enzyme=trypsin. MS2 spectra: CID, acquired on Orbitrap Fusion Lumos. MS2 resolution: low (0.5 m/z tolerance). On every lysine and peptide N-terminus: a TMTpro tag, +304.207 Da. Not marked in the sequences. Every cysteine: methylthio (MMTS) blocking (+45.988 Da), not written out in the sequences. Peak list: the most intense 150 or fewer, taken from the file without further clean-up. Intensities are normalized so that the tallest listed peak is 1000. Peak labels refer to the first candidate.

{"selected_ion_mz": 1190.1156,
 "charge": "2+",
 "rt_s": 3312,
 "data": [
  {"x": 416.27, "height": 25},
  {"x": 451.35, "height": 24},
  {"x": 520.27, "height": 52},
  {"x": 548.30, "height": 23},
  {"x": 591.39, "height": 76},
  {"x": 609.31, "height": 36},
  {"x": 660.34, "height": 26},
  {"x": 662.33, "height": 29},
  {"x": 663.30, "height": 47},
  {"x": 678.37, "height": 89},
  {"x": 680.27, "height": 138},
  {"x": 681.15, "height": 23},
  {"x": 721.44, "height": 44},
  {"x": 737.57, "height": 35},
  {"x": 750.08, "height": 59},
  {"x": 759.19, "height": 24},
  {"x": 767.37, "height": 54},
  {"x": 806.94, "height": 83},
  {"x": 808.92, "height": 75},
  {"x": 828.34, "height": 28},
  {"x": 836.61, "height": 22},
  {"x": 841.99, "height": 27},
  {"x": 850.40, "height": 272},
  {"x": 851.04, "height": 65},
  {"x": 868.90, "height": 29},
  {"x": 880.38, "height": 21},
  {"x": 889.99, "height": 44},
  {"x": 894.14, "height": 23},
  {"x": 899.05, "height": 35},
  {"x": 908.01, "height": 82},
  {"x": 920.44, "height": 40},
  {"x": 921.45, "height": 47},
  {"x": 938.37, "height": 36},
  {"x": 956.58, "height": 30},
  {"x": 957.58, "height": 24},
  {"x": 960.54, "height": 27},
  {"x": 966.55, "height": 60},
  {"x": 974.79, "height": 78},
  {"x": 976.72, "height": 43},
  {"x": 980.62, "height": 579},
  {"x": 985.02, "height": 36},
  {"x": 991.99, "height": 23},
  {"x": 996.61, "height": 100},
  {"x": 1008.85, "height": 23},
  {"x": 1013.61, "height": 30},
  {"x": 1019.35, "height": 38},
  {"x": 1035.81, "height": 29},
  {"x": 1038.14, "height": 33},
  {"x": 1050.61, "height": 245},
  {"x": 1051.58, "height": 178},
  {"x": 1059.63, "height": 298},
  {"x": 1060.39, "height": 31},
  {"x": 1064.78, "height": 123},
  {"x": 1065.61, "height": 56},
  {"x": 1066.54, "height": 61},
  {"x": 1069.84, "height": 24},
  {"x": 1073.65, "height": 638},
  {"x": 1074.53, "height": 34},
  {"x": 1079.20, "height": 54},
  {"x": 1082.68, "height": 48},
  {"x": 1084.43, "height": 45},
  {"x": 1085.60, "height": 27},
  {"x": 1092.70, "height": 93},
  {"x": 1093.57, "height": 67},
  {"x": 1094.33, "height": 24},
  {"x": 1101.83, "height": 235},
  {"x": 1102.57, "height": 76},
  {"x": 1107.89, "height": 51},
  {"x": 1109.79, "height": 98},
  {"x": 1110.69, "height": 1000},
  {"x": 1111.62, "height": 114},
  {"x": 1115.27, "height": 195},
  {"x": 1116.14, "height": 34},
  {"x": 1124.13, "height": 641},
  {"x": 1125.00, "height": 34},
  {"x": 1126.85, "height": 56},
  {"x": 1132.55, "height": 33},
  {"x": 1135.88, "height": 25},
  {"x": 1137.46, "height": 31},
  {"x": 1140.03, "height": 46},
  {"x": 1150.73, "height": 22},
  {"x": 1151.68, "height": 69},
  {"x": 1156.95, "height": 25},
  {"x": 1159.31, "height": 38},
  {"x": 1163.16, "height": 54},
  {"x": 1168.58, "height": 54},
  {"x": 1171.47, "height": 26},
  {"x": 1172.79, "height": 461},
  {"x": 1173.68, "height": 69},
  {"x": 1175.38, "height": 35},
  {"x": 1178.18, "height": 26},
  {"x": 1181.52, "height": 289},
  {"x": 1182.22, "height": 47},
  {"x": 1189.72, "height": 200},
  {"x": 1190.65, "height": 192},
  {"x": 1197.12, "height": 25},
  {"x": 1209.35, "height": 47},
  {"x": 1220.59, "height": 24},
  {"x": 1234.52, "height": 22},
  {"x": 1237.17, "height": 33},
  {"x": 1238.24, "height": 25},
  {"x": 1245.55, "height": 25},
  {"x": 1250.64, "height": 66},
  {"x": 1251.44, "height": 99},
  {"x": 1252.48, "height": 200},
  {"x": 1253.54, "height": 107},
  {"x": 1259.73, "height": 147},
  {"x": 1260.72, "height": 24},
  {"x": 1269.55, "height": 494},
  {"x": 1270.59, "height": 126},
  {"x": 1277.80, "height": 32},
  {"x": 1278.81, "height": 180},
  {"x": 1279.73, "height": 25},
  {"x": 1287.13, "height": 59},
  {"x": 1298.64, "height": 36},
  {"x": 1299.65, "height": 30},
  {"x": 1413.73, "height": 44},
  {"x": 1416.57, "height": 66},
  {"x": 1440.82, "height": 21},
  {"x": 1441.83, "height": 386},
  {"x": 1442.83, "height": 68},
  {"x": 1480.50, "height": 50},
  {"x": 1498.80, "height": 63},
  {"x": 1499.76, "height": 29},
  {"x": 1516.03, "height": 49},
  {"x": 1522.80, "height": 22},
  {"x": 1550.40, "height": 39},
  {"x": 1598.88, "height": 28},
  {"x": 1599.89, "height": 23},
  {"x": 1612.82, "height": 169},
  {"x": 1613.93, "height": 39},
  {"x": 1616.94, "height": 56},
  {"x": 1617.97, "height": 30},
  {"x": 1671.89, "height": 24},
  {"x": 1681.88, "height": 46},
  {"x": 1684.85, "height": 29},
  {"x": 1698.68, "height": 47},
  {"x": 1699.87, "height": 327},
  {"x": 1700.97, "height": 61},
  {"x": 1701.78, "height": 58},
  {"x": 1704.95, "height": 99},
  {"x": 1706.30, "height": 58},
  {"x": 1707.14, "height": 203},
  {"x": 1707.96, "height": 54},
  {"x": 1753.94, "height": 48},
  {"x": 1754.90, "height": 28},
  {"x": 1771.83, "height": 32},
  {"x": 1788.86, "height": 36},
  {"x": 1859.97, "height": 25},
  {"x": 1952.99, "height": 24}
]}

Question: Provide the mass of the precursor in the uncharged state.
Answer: 2378.217 Da, which is the difference m/z − 1.00728 multiplied by 2.

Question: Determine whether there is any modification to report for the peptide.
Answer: No reportable modification.

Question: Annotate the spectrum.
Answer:
  680.27 y5
  767.37 y6 +S
  938.37 y8 +GN
  1269.55 y11 +PAY
  1788.86 y13 +SK
  1859.97 y14 +A
  520.27 b2 +SQ
  591.39 b3 +A
  678.37 b4 +S
  1110.69 b5 +K
  1278.81 b7 +PA
  1441.83 b8 +Y
  1498.80 b9 +G
  1612.82 b10 +N
  806.94 b10++
  1699.87 b11 +S
  850.40 b11++
  980.62 b13++ +PY
  1073.65 b14++ +W
  1124.13 b15++ +T
  662.33 y5-H2O
  663.30 y5-NH3
  920.44 y8-H2O
  1084.43 y9-NH3
  1251.44 y11-H2O
  1252.48 y11-NH3
  1684.85 y12-NH3
  1771.83 y13-NH3
  660.34 b4-H2O
  1092.70 b5-H2O
  1681.88 b11-H2O
  1115.27 b15-H2O++
  1082.68 a5
  1671.89 a11
  681.15 y5 isotope
  1085.60 y9-NH3 isotope
  1111.62 b5 isotope
  1253.54 y11-NH3 isotope
  1270.59 y11 isotope
  1279.73 b7 isotope
  1442.83 b8 isotope
  1499.76 b9 isotope
  1613.93 b10 isotope
  1700.97 b11 isotope

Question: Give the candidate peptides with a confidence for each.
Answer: SQASKPAYGNSPYWTN
Match confidence: 99%

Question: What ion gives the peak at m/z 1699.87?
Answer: That's b11 at m/z 1699.87, in other words the first 11 residues (SQASKPAYGNS), charge 1+.

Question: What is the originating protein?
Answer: Ubiquitin-associated protein 2 (UBAP2, Q5T6F2), residues 1104 to 1119.

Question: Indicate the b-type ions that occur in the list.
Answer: b2, b3, b4, b5, b7, b8, b9, b10, b11, b13, b14 and b15.